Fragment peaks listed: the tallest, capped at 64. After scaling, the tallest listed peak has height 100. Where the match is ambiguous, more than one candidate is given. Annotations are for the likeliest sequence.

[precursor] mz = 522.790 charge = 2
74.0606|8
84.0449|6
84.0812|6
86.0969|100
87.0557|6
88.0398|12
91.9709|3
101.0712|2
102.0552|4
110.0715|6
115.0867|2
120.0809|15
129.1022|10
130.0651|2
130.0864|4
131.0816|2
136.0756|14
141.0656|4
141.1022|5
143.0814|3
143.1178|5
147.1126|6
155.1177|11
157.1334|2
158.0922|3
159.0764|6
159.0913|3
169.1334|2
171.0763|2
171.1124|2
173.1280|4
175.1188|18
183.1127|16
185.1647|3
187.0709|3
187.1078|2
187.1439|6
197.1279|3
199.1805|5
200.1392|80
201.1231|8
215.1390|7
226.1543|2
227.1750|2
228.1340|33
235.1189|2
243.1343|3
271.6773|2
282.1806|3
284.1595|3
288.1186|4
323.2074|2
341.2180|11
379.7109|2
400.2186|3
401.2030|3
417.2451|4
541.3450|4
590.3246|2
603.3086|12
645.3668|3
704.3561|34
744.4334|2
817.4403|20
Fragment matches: [(74.0606, "immonium T"), (84.0449, "immonium E-H2O"), (86.0969, "immonium L/I"), (87.0557, "a1"), (102.0552, "immonium E"), (131.0816, "internal TG-CO"), (141.0656, "internal TG-H2O"), (158.0922, "y1-NH3"), (159.0764, "internal TG"), (175.1188, "y1"), (187.0709, "internal GE"), (187.1439, "internal IT-CO"), (197.1279, "internal IT-H2O"), (199.1805, "internal LI-CO"), (200.1392, "a2"), (215.1390, "internal IT"), (227.1750, "internal LI"), (228.1340, "b2"), (243.1343, "internal EL"), (288.1186, "internal TGE"), (323.2074, "b3-H2O"), (341.2180, "b3"), (400.2186, "y3-NH3"), (401.2030, "internal ITGE"), (417.2451, "y3"), (603.3086, "y5"), (704.3561, "y6"), (817.4403, "y7")]
Candidate peptides:
1. NLITGELER - 0.98
Elemental formula: C44H77N13O16
Calculated monoisotopic mass: 1043.5611 Da
Cleavages seen: 5 of 8
Precursor neutral mass: 1043.565 Da
Residues whose order the peaks leave open: N1-L2, G5-E6, L7-E8

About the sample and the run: Digestion enzyme: trypsin. The instrument in this experiment was Q Exactive; ions were fragmented by HCD.